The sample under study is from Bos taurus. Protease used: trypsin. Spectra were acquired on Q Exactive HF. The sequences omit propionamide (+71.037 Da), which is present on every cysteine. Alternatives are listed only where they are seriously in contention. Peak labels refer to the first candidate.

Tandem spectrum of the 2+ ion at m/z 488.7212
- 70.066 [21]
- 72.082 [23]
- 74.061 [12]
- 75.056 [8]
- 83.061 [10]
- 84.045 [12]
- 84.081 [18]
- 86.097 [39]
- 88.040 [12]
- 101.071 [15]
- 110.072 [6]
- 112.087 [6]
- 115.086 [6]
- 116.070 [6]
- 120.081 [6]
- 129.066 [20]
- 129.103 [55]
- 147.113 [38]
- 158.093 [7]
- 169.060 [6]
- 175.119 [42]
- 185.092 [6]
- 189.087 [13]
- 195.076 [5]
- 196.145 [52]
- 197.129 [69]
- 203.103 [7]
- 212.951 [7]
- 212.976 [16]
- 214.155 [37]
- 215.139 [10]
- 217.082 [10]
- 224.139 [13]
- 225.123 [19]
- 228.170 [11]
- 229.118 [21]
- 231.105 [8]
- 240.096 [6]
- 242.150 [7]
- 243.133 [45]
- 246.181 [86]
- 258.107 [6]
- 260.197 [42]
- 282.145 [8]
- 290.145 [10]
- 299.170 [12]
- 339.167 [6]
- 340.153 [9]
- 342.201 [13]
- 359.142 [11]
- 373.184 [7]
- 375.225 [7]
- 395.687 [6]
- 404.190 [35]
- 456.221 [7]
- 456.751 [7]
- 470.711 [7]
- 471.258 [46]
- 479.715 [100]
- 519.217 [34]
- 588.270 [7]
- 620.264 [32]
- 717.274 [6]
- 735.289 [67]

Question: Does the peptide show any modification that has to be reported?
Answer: No, none.

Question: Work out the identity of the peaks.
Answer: [(74.061, "T immonium"), (84.045, "Q-NH3 immonium"), (86.097, "L/I immonium"), (88.040, "D immonium"), (101.071, "a1"), (112.087, "R-NH3 immonium"), (158.093, "y1-NH3"), (175.119, "y1"), (214.155, "a2"), (224.139, "b2-H2O"), (225.123, "b2-NH3"), (242.150, "b2"), (290.145, "y2"), (339.167, "b3-H2O"), (340.153, "b3-NH3"), (359.142, "y6-H2O 2+"), (404.190, "y3"), (479.715, "parent-H2O 2+"), (519.217, "y4"), (620.264, "y5"), (717.274, "y6-H2O"), (735.289, "y6")]

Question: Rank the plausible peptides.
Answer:
#1 QIDTDNDR | 99%